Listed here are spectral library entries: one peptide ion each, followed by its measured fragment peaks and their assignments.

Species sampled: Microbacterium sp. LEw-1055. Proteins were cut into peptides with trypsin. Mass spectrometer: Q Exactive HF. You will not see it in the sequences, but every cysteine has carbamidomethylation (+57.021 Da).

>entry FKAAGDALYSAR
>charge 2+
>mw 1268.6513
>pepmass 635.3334
│ m/e │ Height │ annotation │
│ 120.081 │ 15.5 │ immonium F │
│ 129.102 │ 100.0 │  │
│ 175.119 │ 8.2 │ y1 │
│ 214.181 │ 2.5 │  │
│ 214.202 │ 3.0 │  │
│ 228.134 │ 3.5 │  │
│ 231.150 │ 3.8 │  │
│ 246.155 │ 2.5 │ y2 │
│ 276.169 │ 9.6 │ b2 │
│ 299.169 │ 2.7 │  │
│ 347.208 │ 2.7 │ b3 │
│ 496.261 │ 3.1 │ y4 │
│ 599.388 │ 12.9 │  │
│ 680.371 │ 13.0 │ y6 │
│ 852.415 │ 4.0 │ y8 │
│ 923.452 │ 15.8 │ y9 │
│ 994.496 │ 28.3 │ y10 │
Chance of being right: 0.99

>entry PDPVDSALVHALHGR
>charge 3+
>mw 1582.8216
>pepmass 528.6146
│ m/e │ Height │ annotation │
│ 110.071 │ 85.4 │ immonium H │
│ 120.081 │ 86.3 │  │
│ 130.085 │ 16.4 │  │
│ 136.075 │ 17.3 │  │
│ 145.059 │ 17.2 │  │
│ 169.133 │ 100.0 │ internal PV-CO │
│ 175.119 │ 56.1 │ y1 │
│ 185.091 │ 88.0 │ a2 │
│ 197.128 │ 20.0 │ internal PV │
│ 212.862 │ 24.8 │  │
│ 212.883 │ 27.5 │  │
│ 213.087 │ 78.1 │ b2 │
│ 232.140 │ 23.6 │ y2 │
│ 274.103 │ 23.3 │ internal DSA │
│ 305.597 │ 17.6 │  │
│ 312.154 │ 31.5 │ internal DPV │
│ 369.200 │ 21.9 │ y3 │
│ 471.305 │ 20.9 │  │
│ 553.318 │ 22.7 │ y5 │
│ 614.398 │ 22.8 │  │
│ 690.376 │ 58.2 │ y6 │
│ 789.450 │ 24.9 │ y7 │
Chance of being right: 0.99